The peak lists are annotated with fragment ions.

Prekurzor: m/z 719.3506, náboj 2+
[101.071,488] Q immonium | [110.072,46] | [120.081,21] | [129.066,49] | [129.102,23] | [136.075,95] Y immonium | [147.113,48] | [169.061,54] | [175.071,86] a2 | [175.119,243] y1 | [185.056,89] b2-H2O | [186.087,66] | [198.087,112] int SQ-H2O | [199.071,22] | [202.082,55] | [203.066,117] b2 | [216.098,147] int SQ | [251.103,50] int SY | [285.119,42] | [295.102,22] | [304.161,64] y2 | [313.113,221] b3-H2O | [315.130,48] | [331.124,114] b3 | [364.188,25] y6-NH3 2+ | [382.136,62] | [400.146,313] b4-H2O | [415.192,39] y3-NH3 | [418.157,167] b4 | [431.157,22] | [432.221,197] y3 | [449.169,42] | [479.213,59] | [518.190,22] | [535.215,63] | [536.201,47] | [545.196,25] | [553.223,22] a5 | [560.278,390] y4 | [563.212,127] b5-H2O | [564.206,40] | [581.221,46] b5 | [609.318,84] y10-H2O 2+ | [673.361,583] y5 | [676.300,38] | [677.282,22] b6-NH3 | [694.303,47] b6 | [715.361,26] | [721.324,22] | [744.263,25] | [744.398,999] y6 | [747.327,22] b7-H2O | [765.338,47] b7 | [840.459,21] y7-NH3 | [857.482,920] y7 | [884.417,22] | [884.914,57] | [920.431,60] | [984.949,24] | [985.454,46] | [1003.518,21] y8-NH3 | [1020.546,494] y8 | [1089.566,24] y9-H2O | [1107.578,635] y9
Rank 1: DSQSYLALQQER
ID confidence: near certain, 99%
Runners-up: -
Mods: none; Calculated mass: 1436.6896 Da; Precursor error: -2.0 ppm; Matched intensity: 86%; Bonds covered: 10 of 11; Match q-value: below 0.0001; Measured neutral mass: 1436.687 Da

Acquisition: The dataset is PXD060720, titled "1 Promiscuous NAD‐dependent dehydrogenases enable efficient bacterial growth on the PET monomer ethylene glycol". The sample was obtained from Paracoccus denitrificans SD1. Conditions of this sample: material: cells. Digest: trypsin. Run on Orbitrap Exploris 480, fragmented with HCD.